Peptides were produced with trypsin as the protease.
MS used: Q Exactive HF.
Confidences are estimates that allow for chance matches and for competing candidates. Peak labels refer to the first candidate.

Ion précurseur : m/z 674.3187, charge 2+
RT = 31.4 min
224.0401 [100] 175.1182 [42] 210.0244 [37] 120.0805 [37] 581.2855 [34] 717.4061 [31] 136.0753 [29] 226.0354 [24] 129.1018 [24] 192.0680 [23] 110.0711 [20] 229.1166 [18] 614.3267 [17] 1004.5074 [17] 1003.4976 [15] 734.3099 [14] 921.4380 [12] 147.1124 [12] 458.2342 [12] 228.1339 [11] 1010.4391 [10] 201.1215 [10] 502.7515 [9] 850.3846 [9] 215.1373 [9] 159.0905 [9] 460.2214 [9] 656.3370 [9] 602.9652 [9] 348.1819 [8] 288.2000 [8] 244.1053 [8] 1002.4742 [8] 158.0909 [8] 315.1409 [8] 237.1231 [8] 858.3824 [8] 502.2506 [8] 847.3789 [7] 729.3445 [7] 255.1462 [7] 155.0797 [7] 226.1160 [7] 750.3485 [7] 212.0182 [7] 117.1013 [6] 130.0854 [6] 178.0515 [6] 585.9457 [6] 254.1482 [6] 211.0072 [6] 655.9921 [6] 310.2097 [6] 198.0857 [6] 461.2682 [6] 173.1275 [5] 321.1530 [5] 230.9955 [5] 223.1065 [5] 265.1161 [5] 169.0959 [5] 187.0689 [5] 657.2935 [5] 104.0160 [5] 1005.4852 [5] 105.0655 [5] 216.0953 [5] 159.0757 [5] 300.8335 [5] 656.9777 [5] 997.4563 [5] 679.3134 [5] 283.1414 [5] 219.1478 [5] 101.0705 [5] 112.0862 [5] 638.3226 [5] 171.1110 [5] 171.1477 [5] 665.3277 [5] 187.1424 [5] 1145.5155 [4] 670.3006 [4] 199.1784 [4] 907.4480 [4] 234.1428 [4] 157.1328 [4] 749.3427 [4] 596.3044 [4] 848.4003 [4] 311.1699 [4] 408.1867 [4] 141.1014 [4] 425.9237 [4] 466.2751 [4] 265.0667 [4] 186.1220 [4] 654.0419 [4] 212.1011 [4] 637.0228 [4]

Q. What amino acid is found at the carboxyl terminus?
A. It is arginine (R).

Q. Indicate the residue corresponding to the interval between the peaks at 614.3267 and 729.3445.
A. The interval measures 115.0178 and matches aspartate (D), residue mass 115.0269.

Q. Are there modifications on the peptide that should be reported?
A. No.

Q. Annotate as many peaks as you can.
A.
y1: 175.12
y4: 614.33
y5: 729.34
y6: 858.38
y8++: 581.29
b2: 187.07
b6: 734.31
b7: 847.38
b8: 1010.44
y1-NH3: 158.09
y2-NH3: 321.15
y7-NH3: 997.46
a2: 159.08
precursor-H2O++: 665.33
immonium R-NH3: 112.09
immonium F: 120.08
immonium Y: 136.08

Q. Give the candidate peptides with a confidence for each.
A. GEFREDLYYR
Match confidence: 99%

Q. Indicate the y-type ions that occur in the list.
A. y1, y4, y5, y6 and y8.

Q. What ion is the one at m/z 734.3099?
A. At m/z 734.3099 the ion is b6, which denotes the first 6 residues (GEFRED), charge 1+.

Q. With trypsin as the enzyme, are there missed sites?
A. No cut occurred after R4, so the count is 1.